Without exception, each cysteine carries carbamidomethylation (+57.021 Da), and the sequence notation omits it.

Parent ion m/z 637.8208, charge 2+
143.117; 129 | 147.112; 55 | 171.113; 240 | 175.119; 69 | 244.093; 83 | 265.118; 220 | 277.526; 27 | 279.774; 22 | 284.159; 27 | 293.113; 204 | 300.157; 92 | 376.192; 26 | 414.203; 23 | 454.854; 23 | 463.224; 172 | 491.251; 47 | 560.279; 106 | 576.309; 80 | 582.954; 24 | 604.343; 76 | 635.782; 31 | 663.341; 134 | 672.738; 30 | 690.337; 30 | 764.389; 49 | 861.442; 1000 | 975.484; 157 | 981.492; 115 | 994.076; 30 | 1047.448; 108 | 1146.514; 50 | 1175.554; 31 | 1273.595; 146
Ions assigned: 175.119 (y1 +R) | 376.192 (y4 +SGG) | 463.224 (y5 +S) | 576.309 (y6 +I) | 663.341 (y7 +S) | 764.389 (y8 +T) | 861.442 (y9 +P) | 975.484 (y10 +N) | 1175.554 (y12 +AQ[+0.9840]) | 171.113 (b2 +VA) | 300.157 (b3 +Q[+0.9840]) | 143.117 (a2) | 244.093 (internal Q[+0.9840]N)
ID: VAQ[+0.9840]NPTSISSGGR
Est. probability: 0.99
Could also be: none
Modifications: deamidation on Q3
Molecular formula: C51H87N17O21
Matched intensity: 62%
Backbone bonds with an ion: 10 of 12
Protein: RRM domain-containing protein (nifk-1, Q22135)
Species: Caenorhabditis elegans
Stretches of unproven order: S10-G12

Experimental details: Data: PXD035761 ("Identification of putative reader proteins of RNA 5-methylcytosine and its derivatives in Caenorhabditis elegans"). Biological source: Caenorhabditis elegans. Recorded for this sample: material: whole worm lysate, RNA bait pulldown; time: gravid adult; medium: NGM plates with E. coli HB101. Proteins were digested with trypsin. Run on Q Exactive. Fragment peaks have been charge-reduced to 1+ wherever their charge could be determined.